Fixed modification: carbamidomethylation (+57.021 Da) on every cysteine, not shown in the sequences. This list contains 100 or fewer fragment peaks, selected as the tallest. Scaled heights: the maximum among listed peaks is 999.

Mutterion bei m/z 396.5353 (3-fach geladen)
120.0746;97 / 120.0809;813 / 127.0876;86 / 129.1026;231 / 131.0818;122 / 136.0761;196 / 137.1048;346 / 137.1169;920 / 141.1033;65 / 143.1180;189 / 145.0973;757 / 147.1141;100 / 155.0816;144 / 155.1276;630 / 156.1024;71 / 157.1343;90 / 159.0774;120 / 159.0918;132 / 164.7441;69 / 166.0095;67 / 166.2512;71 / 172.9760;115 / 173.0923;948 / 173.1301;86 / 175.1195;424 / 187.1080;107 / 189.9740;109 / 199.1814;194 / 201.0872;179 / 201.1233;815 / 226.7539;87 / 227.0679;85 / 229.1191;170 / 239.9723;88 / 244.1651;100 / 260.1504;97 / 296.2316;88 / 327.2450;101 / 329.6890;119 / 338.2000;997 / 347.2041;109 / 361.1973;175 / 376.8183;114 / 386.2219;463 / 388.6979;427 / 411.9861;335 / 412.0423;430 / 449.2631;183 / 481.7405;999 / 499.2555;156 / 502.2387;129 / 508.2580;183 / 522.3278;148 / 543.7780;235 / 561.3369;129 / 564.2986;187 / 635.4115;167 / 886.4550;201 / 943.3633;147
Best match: [Carbamyl]-QENHLALYR with an M+1 precursor (prob. 30%)
Neutral mass: 1186.584 Da (M+1 peak)
What each peak is:
| m/z | ion |
|---|---|
| 136.0761 | Imm-Y |
| 175.1195 | y1 |
| 499.2555 | y8-H2O 2+ |

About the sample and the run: Taxon: Homo sapiens. The digesting enzyme was trypsin. Fragmentation was carried out by HCD.